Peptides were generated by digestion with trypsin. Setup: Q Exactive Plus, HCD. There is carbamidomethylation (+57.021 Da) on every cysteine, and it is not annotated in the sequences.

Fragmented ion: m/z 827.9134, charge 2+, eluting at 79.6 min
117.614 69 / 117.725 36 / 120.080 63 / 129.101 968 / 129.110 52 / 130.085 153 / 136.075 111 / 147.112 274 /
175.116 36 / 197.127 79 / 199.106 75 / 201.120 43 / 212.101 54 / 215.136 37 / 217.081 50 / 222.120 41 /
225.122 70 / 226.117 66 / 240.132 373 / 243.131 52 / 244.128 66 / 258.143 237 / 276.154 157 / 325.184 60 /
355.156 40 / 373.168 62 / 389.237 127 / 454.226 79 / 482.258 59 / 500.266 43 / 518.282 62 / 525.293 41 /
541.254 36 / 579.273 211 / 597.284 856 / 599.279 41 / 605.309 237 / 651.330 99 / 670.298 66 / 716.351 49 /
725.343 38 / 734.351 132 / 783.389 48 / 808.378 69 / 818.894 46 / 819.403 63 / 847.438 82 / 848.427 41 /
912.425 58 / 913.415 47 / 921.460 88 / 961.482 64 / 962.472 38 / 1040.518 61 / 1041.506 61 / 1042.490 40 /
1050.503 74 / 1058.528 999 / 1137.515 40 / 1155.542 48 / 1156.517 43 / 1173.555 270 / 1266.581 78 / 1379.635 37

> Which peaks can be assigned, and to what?
y1+	147.112
y2+	276.154
y3+	389.237
y4+	518.282
y5+	605.309
y6+	734.351
y7+	847.438
y8+	961.482
y9+	1058.528
y10+	1173.555
y11++	651.330
b2+	225.122
b4+	482.258
b5+	597.284
b7+	808.378
b8+	921.460
b9+	1050.503
b11+	1266.581
y1-H2O+	129.101
y1-NH3+	130.085
y2-H2O+	258.143
y4-H2O+	500.266
y9-H2O+	1040.518
y9-NH3+	1041.506
y10-H2O+	1155.542
b5-H2O+	579.273
a2+	197.127
parent-H2O++	818.894
int. PN	212.101
int. LE-CO	215.136
int. ES	217.081
int. LE	243.131
int. KD	244.128
int. PNL	325.184
int. EKD-H2O	355.156
int. EKD	373.168
int. PNLE	454.226
int. PNLES	541.254
int. PNLESE	670.298
parent-H2O++ iso1	819.403

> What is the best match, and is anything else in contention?
(-17.03)-QLEKDPNLESELEK
Chance of being right: 99%

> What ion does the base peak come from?
m/z 1058.528 = y9+; the last 9 residues (PNLESELEK), charge 1+.